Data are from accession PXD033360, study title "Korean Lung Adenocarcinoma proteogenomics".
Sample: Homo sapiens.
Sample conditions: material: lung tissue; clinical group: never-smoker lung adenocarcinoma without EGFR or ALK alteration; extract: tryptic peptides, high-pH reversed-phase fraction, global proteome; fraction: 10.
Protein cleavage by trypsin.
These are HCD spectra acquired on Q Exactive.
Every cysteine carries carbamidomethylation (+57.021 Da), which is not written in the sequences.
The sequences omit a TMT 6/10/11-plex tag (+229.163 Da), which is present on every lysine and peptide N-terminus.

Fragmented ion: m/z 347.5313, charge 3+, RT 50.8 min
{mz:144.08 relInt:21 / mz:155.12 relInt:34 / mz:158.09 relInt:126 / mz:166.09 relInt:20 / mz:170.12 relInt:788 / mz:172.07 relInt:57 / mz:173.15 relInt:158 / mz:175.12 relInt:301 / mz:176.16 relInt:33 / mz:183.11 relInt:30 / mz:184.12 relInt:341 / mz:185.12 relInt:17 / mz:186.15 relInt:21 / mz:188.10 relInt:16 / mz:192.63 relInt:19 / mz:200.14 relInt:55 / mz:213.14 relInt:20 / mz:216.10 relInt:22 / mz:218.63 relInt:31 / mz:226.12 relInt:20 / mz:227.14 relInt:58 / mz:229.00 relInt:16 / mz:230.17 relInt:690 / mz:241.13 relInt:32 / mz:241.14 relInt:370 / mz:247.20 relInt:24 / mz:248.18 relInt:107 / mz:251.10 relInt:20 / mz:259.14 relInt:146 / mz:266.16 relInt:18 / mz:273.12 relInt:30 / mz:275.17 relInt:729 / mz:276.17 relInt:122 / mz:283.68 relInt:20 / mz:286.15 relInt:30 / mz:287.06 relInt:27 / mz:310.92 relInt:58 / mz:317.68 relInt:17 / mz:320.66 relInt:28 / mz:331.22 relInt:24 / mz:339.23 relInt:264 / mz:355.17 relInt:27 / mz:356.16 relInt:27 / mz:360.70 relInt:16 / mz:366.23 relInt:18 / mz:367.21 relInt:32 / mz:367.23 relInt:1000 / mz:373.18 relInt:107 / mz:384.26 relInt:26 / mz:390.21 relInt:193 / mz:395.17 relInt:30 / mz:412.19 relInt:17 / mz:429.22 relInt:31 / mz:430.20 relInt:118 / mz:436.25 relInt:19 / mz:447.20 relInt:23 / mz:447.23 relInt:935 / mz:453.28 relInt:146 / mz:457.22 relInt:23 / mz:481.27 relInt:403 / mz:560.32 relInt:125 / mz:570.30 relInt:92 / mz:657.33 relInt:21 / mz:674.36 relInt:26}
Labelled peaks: y1 +R at 175.12; y2 +T at 276.17; y3 +N at 390.21; y4 +G at 447.23; y5 +L at 560.32; y6 +N at 674.36; b1 +H at 367.23; b1²⁺ at 184.12; b2 +N at 481.27; b2²⁺ at 241.14; y1-NH3 at 158.09; y2-NH3 at 259.14; y3-NH3 at 373.18; y4-H2O at 429.22; y4-NH3 at 430.20; y6-NH3 at 657.33; b4-NH3²⁺ at 317.68; a1 at 339.23; a2 at 453.28; int GN-CO at 144.08; int GN at 172.07; int NT-CO at 188.10; int NT at 216.10; int GNT at 273.12; intact tag at 230.17
Likeliest peptide: HNLGNTR
Reliability: high, 99%
Chemical formula: C40[13C]4H74N15[15N]O13; Calculated monoisotopic mass: 1039.5726 Da; Explained intensity: 67%; Bond coverage: 6 of 6; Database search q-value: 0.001; Organism: Homo sapiens; Observed mass: 1039.572 Da